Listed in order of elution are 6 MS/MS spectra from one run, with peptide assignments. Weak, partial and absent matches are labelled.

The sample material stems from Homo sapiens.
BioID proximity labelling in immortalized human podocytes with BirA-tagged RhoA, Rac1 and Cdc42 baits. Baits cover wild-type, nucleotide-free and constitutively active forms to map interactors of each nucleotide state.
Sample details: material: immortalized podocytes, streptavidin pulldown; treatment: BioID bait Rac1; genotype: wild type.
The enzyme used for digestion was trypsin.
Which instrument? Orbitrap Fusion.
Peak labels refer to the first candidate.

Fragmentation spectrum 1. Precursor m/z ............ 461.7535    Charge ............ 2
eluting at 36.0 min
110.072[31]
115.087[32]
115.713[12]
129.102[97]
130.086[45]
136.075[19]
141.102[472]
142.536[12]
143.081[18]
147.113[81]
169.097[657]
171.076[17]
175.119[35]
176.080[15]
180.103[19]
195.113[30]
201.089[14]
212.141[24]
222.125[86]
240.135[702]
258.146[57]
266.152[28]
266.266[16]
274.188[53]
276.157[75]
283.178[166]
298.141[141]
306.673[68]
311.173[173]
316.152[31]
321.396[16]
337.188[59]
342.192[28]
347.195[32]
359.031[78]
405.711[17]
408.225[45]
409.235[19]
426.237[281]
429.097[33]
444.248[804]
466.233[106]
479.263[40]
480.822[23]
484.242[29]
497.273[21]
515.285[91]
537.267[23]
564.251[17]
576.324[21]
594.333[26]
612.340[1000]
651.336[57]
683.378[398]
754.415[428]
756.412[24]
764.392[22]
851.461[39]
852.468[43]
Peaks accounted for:
y6: 612.340
y4: 444.248
b3: 240.135
b2: 169.097
a2: 141.102
y8: 754.415
y7: 683.378
y9^2+: 426.237
b4: 311.173
a4: 283.178
internal-PAE: 298.141
internal-PAPAE: 466.233
y1-18: 129.102
y5: 515.285
b3-18: 222.125
y1: 147.113
y2: 276.157
y6^2+: 306.673
internal-PAAP: 337.188
y5^2+: 258.146
b5: 408.225
y1-17: 130.086
b6: 479.263
y9: 851.461
internal-AA-28: 115.087
y3: 347.195
y7^2+: 342.192
internal-PAP: 266.152
y6-18: 594.333
a3: 212.141
y5-18: 497.273
b7: 576.324
internal-AA: 143.081
internal-AE: 201.089
Assignment: APAAPAPAEK - 99%

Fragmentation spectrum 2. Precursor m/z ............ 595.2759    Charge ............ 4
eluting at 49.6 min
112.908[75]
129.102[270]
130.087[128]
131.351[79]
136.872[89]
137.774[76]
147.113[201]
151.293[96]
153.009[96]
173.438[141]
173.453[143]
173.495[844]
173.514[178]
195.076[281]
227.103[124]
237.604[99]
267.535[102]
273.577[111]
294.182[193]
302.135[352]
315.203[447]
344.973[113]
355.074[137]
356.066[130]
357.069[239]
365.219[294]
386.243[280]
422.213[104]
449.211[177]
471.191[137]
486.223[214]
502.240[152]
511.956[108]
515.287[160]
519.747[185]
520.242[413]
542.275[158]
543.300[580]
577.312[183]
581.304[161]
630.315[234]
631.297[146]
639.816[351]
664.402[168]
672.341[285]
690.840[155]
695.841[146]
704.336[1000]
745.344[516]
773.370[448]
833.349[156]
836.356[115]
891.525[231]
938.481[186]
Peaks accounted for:
b12^2+: 704.336
y7: 745.344
y3: 315.203
b11^2+: 639.816
y4: 386.243
y1-18: 129.102
y6: 630.315
y9^2+: 486.223
y1: 147.113
b7: 938.481
y5: 515.287
b13^3+: 502.240
b11-17^2+: 631.297
y1-17: 130.087
Assignment: KM(ox)K(cm)LPEHPEGGEPEDDEAPAK - 50%; or K(cm)M(ox)KLPEHPEGGEPEDDEAPAK - 20%

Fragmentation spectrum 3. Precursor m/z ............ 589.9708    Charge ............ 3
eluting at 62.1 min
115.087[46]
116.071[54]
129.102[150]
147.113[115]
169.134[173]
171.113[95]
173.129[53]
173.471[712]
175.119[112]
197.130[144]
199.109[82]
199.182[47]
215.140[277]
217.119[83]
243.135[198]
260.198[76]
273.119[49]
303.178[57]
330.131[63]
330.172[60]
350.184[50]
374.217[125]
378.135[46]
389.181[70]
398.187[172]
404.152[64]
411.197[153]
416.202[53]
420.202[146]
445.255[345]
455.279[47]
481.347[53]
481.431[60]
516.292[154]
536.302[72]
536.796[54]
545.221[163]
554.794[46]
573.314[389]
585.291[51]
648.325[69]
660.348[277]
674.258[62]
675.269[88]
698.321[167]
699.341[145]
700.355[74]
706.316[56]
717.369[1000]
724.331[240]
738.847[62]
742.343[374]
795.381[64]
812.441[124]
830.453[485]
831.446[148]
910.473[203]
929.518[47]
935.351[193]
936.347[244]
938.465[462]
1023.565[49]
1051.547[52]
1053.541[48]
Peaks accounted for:
y9: 717.369
y10: 830.453
b8: 938.465
y7: 573.314
b6: 742.343
y5: 445.255
y8: 660.348
b6-18: 724.331
a8: 910.473
internal-PV-28: 169.134
y6: 516.292
b7-18^2+: 411.197
b7^2+: 420.202
internal-PV: 197.130
y4: 374.217
y10-18: 812.441
y1: 175.119
internal-LG: 171.113
internal-PT: 199.109
y3: 303.178
b9: 1051.547
y9-18^2+: 350.184
internal-GSGA: 273.119
y11: 929.518
b10^2+: 554.794
Assignment: EEREPTPVLGSGAAAAGR - 99%

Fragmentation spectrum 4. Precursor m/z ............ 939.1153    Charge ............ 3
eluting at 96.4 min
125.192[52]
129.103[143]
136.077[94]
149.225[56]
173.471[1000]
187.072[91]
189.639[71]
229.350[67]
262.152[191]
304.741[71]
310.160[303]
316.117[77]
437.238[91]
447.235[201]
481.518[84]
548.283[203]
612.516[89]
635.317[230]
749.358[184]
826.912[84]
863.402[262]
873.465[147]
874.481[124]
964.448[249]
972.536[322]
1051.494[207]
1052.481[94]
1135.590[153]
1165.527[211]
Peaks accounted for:
b7: 972.536
y8: 863.402
y9: 964.448
y6: 635.317
y11: 1165.527
y10: 1051.494
y5: 548.283
y4: 447.235
y2: 262.152
y7: 749.358
b8: 1135.590
b6: 873.465
Y immonium: 136.077
b6^2+: 437.238
internal-GE: 187.072
internal-GEE: 316.117
Assignment: KVSGFK(bio)VYSLGEENSTNNSTGQSR - 90%

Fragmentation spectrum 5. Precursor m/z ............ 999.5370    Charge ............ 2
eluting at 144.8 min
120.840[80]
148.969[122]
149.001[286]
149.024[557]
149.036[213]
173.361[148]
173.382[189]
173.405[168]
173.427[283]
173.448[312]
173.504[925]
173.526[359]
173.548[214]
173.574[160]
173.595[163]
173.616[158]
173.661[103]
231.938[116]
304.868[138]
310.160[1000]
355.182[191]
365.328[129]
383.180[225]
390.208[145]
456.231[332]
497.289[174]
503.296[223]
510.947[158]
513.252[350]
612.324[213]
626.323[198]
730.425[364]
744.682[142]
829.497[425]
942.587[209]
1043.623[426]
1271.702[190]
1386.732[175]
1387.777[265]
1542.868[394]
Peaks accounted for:
y9: 1043.623
y7: 829.497
y14: 1542.868
y6: 730.425
b3: 513.252
b2: 456.231
y4: 503.296
b4: 612.324
y8: 942.587
b10-17^2+: 626.323
y3: 390.208
Assignment: TK(bio)GVDEVTIVNILTNR - 90%

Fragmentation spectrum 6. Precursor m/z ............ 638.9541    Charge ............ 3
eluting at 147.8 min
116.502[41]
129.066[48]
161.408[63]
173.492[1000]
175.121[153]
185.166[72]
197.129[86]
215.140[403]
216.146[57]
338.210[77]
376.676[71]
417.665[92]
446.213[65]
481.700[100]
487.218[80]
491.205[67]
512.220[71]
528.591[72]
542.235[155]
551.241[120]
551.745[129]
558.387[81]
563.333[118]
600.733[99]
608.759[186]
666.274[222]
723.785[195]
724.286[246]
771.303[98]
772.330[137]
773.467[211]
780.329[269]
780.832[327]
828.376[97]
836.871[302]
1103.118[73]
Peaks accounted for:
a2: 215.140
y12^2+ isotope: 780.832
y13^2+: 836.871
y12^2+: 780.329
y11^2+ isotope: 724.286
y10^2+: 666.274
y6: 773.467
y11^2+: 723.785
y9^2+: 608.759
y8-18^2+: 542.235
y1: 175.121
y8^2+ isotope: 551.745
y8^2+: 551.241
y4: 563.333
b3-18: 338.210
Assignment: EIILDDDEC(cm)PLQIFR with a calcium ion in place of two protons (+37.947 Da); the site is not settled - 90%